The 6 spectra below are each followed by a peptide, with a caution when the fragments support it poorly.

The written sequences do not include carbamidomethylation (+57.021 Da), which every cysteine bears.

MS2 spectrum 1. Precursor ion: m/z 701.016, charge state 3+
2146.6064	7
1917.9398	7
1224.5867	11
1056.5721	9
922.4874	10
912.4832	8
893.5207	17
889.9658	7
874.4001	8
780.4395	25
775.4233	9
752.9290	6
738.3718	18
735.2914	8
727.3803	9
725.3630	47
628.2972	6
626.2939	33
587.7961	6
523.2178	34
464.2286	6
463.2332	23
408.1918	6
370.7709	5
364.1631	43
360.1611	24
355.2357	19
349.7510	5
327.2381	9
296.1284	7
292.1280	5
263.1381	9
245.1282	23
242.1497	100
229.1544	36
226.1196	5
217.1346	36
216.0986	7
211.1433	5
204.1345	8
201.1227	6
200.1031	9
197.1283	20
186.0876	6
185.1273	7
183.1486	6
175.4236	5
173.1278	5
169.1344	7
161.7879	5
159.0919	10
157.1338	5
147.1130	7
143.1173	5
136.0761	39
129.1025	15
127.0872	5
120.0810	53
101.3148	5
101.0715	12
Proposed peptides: {"GALLPFYDPDTSVVYVCGK": "99%"}
PTMs: only the fixed ones
Source protein: Coronin-1B (CORO1B, Q9BR76)
Position in protein: 269-287
Annotation:
101.0715 a2
120.0810 Imm-F
129.1025 y1-H2O
136.0761 Imm-Y
147.1130 y1
157.1338 internal-AL-CO
183.1486 internal-LP-CO
185.1273 internal-AL
204.1345 y2
211.1433 internal-LP
217.1346 internal-PF-CO
242.1497 b3
245.1282 internal-PF
263.1381 internal-VY
327.2381 a4
355.2357 b4
364.1631 y3
408.1918 internal-PFY
463.2332 y4
523.2178 internal-PFYD
626.2939 y5
725.3630 y6
1224.5867 y11

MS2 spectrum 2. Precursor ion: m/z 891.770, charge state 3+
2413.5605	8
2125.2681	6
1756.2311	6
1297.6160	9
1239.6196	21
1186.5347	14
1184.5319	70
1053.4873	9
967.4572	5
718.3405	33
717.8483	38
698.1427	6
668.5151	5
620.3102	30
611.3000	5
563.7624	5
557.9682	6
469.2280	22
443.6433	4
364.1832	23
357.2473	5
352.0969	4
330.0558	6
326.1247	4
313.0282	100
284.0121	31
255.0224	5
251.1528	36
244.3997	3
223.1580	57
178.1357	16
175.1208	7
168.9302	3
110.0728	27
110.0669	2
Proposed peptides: {"KEFNAEVHRKHIMGQNVADYMR": "90%"}
PTMs: none
Source protein: Large ribosomal subunit protein uL18 (RPL5, P46777)
Position in protein: 188-209
Annotation:
110.0728 Imm-H
175.1208 y1
469.2280 y3
717.8483 y12(2+)
1053.4873 y9
1184.5319 y10
1297.6160 y11

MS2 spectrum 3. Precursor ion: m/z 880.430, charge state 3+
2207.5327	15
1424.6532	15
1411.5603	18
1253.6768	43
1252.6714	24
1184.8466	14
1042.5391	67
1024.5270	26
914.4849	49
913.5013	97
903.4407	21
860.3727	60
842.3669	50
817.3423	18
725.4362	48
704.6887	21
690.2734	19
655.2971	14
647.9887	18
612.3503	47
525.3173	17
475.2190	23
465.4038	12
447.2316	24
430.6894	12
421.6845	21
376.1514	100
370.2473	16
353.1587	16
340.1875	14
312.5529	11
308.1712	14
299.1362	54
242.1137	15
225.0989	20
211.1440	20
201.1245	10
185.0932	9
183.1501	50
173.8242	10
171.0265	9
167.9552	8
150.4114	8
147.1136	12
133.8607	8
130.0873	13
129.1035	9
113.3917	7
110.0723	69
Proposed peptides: {"(ac)-WNKVAHSFNCTPIEGMLSHQLK": "90%"}
PTMs: acetylation on the N-terminus
Source protein: Proliferation-associated protein 2G4 (PA2G4, Q9UQ80)
Position in protein: 170-191
Annotation:
110.0723 Imm-H
129.1035 y1-H2O
130.0873 y1-NH3
147.1136 y1
308.1712 internal-VAH
340.1875 internal-PIE
353.1587 internal-SHQ
370.2473 y3-H2O
525.3173 y4
612.3503 y5
725.4362 y6
913.5013 y8
1024.5270 y9-H2O
1042.5391 y9
1252.6714 y11

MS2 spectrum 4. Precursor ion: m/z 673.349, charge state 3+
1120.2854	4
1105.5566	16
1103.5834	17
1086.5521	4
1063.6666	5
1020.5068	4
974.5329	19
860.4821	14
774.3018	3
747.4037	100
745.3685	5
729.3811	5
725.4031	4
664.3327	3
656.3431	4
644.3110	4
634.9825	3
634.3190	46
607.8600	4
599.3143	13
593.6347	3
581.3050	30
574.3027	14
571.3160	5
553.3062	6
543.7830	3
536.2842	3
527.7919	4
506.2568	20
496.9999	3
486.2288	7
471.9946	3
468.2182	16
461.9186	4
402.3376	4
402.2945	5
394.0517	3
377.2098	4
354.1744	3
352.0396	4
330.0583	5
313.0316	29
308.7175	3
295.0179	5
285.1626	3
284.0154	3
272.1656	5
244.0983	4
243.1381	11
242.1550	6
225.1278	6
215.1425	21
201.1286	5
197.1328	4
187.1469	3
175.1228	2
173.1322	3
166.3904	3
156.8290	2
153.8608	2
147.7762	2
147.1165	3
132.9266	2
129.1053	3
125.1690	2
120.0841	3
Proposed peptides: {"KAGMERELENIIQETEK": "60%"}
Annotation:
377.2098 y3
664.3327 y11-H2O(2+)
729.3811 y6-H2O
860.4821 y7
974.5329 y8
1086.5521 y9-NH3

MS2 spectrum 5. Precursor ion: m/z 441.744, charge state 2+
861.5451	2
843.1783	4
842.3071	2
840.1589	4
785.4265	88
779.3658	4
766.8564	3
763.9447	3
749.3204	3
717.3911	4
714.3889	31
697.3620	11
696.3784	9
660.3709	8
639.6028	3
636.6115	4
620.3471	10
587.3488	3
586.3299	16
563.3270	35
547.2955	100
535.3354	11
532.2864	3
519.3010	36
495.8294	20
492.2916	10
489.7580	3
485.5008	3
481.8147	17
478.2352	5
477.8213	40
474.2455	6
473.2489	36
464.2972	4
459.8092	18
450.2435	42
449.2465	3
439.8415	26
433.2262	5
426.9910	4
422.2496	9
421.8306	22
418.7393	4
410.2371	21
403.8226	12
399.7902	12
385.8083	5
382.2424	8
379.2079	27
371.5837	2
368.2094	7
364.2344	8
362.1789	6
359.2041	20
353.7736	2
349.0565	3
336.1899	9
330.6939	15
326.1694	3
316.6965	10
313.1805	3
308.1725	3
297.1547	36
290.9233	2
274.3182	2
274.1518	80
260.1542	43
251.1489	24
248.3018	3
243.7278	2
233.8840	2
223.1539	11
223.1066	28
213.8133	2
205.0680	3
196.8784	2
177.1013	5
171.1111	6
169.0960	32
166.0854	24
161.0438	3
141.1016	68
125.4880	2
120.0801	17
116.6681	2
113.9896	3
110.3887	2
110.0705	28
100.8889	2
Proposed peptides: {"PAQLHIGF": "99%"}
PTMs: none
Source protein: Ubiquitin-like modifier-activating enzyme 1 (UBA1, P22314)
Position in protein: 326-333
Annotation:
110.0705 Imm-H
120.0801 Imm-F
141.1016 a2
166.0854 y1
169.0960 b2
171.1111 internal-IG
223.1066 y2
223.1539 internal-LH-CO
251.1489 internal-LH
274.1518 b5(2+)
297.1547 b3
308.1725 internal-HIG
330.6939 b6(2+)
336.1899 y3
359.2041 b7(2+)
364.2344 internal-LHI
379.2079 internal-QLH
382.2424 a4
410.2371 b4
433.2262 precursor-NH3(2+)
450.2435 internal-AQLH
473.2489 y4
492.2916 internal-QLHI
519.3010 a5
547.2955 b5
586.3299 y5
697.3620 y6-NH3
714.3889 y6
785.4265 y7

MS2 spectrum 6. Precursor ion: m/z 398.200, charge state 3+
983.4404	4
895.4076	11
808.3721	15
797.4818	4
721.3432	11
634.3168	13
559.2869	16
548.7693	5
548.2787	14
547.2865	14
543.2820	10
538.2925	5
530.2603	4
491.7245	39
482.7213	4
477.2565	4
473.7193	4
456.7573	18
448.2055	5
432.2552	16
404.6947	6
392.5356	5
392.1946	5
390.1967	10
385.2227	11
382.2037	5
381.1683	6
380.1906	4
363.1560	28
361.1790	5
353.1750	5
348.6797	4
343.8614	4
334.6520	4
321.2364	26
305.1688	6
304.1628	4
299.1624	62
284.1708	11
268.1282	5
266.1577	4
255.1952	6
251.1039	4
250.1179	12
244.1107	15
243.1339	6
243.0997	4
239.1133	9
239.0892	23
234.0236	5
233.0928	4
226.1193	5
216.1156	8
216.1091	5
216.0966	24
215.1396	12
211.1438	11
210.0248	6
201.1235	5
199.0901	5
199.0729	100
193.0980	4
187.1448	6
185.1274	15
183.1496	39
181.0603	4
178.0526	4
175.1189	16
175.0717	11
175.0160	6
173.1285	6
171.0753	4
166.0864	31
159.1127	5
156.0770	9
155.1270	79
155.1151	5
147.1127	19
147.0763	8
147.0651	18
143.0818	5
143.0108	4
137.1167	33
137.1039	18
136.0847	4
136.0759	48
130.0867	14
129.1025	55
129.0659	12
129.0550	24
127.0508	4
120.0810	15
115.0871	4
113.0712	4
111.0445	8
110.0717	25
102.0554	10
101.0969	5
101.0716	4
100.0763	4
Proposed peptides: {"PLSSSSSN(deam)KER": "99%"}
PTMs: deamidation on N8
Source protein: Aminopeptidase N (ANPEP, P15144)
Position in protein: 371-381
Annotation:
102.0554 Imm-E
175.1189 y1
183.1496 a2
211.1438 b2
304.1628 y2
361.1790 y6(2+)
392.1946 precursor-H2O(3+)
404.6947 y7(2+)
432.2552 y3
448.2055 y8(2+)
482.7213 y9-H2O(2+)
491.7245 y9(2+)
530.2603 y4-NH3
547.2865 y4
634.3168 y5
721.3432 y6
808.3721 y7
895.4076 y8

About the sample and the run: Species of origin: Homo sapiens. Dissociation method: HCD.